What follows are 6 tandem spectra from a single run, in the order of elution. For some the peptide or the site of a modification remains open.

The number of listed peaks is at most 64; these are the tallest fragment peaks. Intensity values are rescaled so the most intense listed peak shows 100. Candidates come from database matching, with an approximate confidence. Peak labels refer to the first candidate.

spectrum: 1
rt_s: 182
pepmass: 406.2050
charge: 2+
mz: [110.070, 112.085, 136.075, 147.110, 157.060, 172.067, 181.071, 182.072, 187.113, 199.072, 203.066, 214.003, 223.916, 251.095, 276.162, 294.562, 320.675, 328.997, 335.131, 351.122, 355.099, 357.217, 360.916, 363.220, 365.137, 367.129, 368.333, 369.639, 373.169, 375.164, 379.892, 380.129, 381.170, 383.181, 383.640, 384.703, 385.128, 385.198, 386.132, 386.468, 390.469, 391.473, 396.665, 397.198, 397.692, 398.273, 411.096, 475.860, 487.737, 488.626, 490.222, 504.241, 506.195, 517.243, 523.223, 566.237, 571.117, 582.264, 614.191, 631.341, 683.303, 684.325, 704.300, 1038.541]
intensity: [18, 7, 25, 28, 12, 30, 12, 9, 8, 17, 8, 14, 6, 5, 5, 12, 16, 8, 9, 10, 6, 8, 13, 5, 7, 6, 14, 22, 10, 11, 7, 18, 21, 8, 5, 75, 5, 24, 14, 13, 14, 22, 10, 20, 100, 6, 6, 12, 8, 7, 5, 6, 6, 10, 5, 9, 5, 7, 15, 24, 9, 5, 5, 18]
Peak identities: -
Best match: no peptide assigned

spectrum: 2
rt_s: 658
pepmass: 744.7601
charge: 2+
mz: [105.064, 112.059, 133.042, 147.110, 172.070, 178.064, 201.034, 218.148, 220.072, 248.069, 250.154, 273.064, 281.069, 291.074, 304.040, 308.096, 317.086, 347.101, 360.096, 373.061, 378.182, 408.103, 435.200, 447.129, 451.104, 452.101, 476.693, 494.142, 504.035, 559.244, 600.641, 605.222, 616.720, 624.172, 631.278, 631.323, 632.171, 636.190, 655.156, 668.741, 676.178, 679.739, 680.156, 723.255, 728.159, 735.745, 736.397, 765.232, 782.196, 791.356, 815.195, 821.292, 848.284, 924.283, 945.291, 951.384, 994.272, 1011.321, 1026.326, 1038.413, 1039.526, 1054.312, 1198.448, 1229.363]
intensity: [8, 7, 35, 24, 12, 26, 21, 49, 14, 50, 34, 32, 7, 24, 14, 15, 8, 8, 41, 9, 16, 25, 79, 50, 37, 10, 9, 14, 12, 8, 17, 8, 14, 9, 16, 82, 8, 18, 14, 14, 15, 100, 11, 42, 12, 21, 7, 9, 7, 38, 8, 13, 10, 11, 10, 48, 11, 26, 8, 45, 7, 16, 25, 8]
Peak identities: y(11)++ 679.739; y(6)+ 631.323; y(4)+ 435.200; internal-C[+57.0215]S 248.069; y(2)+ 218.148; y(8)+ 951.384; y(9)+ 1038.413; y(7)+ 791.356; b(3)+ 451.104; imm(C(cam)) 133.042; b(2)-H2O+ 273.064; y(10)+ 1198.448; b(2)+ 291.074; y(1)+ 147.110; prec-H2O++ 735.745; y(3)+ 378.182; b(8)+ 1054.312; internal-C[+57.0215]S-CO 220.072; b(5)-H2O+ 680.156; a(8)+ 1026.326
Best match: [+43.0058]-SC[+57.0215]C[+57.0215]SC[+57.0215]C[+57.0215]PVGC[+57.0215]AK (90%)
Calculated monoisotopic mass: 1487.5084 Da
Matched intensity: 54%
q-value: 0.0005
Order not shown by the fragments: P7-V8

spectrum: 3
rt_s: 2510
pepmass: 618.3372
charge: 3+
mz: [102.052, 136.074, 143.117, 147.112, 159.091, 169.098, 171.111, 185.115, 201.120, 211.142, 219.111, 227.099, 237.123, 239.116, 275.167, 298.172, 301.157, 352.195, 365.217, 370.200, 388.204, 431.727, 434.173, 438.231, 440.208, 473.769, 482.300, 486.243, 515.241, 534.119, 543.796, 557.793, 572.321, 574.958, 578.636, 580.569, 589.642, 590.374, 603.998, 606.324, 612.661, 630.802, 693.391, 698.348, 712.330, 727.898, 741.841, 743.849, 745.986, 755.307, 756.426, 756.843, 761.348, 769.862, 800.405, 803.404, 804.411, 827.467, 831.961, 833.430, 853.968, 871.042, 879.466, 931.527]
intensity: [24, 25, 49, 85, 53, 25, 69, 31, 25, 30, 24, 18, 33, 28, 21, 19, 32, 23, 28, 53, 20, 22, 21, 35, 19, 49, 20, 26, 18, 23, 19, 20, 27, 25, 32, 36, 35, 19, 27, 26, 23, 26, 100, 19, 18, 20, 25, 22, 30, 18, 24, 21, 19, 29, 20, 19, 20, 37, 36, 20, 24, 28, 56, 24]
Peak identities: y(6)+ 693.391; y(1)+ 147.112; y(7)+ 879.466; imm(W) 159.091; b(6)-NH3++ 370.200; b(7)+ 827.467; y(3)+ 365.217; y(2)-NH3+ 201.120; b(6)+ 756.426; prec-NH3+++ 612.661; y(7)-NH3++ 431.727; internal-DK[+43.0058]EV 515.241
Best match: LKDK[+43.0058]EVAFWTNLFAK (15%); else [+43.0058]-LKDKEVAFWTNLFAK (15%); else LK[+43.0058]DKEVAFWTNLFAK (10%); else something unlisted (60%)

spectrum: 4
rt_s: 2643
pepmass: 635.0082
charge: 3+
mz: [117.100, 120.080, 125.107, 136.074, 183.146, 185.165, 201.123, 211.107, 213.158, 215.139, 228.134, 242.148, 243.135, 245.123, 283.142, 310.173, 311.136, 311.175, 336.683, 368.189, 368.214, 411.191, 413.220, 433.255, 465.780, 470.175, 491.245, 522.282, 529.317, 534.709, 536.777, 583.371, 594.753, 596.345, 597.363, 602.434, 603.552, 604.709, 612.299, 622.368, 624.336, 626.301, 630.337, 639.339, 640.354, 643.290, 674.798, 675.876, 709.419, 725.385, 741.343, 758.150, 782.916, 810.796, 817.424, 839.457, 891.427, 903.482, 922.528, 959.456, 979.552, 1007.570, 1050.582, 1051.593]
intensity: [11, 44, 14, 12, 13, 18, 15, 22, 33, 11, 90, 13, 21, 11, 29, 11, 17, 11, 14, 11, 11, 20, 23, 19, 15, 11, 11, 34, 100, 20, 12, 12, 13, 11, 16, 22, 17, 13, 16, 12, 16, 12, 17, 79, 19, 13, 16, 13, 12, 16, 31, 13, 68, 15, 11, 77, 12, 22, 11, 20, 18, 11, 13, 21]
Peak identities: y(5)+ 639.339; imm(F) 120.080; a(2)+ 283.142; y(7)++ 433.255; y(9)+ 979.552; b(2)+ 311.136; y(10)+ 1050.582; imm(Y) 136.074; y(8)+ 922.528; y(2)+ 310.173
Best match: FYAFNPLAGGLLTGK[+43.0058]YK (70%); else FYAFNPLAGGLLTGKYK[+43.0058] (15%)

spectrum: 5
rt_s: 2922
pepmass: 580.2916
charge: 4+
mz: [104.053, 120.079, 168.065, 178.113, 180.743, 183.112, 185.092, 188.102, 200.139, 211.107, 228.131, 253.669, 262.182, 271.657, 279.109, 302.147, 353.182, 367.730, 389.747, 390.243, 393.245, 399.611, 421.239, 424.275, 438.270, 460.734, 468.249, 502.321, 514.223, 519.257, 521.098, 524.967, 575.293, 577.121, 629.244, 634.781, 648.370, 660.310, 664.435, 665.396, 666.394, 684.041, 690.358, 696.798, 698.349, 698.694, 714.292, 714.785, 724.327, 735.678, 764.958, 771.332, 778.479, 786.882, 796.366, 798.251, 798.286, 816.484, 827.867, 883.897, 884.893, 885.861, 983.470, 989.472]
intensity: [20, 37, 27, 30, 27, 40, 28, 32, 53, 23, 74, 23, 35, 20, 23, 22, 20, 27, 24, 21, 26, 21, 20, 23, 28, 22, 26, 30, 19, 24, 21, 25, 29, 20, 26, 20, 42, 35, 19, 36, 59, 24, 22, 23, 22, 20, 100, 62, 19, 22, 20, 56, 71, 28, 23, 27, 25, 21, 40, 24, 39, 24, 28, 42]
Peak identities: y(13)++ 714.292; b(2)+ 228.131; b(7)+ 778.479; a(2)+ 200.139; y(18)++ 989.472; b(6)-NH3+ 648.370; b(6)+ 665.396; b(4)+ 438.270; y(11)++ 629.244; b(2)-NH3+ 211.107; imm(M) 104.053; b(4)-NH3+ 421.239
Best match: LNLPINIIGLAPLC[+57.0215]ENM[+15.9949]PSGK + a calcium ion in place of two protons (+37.947 Da) (site open) (40%); else something unlisted (60%)

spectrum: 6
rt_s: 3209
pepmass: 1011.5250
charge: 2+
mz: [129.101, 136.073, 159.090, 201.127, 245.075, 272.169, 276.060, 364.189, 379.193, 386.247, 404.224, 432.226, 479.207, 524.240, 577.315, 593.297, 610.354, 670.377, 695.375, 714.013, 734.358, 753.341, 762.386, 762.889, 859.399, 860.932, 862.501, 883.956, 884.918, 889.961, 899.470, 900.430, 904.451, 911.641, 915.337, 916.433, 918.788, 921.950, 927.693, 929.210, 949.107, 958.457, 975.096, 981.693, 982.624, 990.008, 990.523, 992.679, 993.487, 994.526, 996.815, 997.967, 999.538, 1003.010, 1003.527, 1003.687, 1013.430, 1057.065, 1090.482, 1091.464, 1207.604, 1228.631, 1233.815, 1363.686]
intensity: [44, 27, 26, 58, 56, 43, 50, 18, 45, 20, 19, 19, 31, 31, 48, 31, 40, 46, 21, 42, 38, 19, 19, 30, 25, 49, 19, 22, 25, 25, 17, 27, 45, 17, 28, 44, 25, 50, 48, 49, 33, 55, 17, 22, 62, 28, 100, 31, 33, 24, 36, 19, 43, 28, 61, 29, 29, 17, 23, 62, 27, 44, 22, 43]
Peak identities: b(2)+ 201.127; prec-NH3++ 1003.010; imm(Y) 136.073; imm(W) 159.090; b(3)+ 364.189
Best match: LSYLDVYLIHWPQGFK[+43.0058] (25%); else PPSPPMSGKGTLGRHSPYR (20%); else something unlisted (55%)

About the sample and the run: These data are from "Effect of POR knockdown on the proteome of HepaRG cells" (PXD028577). organism=Homo sapiens. Sample conditions: strain: HepaRG; material: differentiated HepaRG cells; genotype: vector control. Protease for the digest: trypsin. Measured on 6550 iFunnel Q-TOF LC/MS.